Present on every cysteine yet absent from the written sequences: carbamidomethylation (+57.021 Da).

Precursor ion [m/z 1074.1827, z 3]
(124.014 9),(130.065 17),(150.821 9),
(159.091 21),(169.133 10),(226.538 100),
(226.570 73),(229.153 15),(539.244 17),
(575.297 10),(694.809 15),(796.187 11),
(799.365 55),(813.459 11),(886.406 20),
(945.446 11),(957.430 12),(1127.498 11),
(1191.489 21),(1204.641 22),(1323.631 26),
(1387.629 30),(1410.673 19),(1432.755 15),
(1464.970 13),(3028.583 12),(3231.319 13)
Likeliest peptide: KMIDTLFNGLAVEQWSPVSM[Oxidation]ASPYYNDK
Confidence: 0.90
Alternative assignments: none
Calculated monoisotopic mass: 3219.5257 Da
Precursor mass error: +0.2 ppm
Intensity explained: 42%
Cleavages seen: 8 of 27
Organism: Fervidobacterium changbaicum
Observed mass: 3219.526 Da
Annotation: 159.091 (imm W); 539.244 (y4+); 799.365 (y6+); 886.406 (y7+); 957.430 (y8+); 1127.498 (y10-CH4SO+); 1191.489 (y10+); 1204.641 (b11+); 1323.631 (y12-CH4SO+); 1387.629 (y12+); 1432.755 (b13+)

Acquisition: In terms of species, the sample is from Fervidobacterium changbaicum. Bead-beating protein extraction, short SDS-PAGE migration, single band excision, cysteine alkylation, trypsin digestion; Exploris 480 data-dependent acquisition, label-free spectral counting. Experimental condition: strain: CBS-1; genome: CP026721. Digest: trypsin. These spectra were measured on Orbitrap Exploris 480.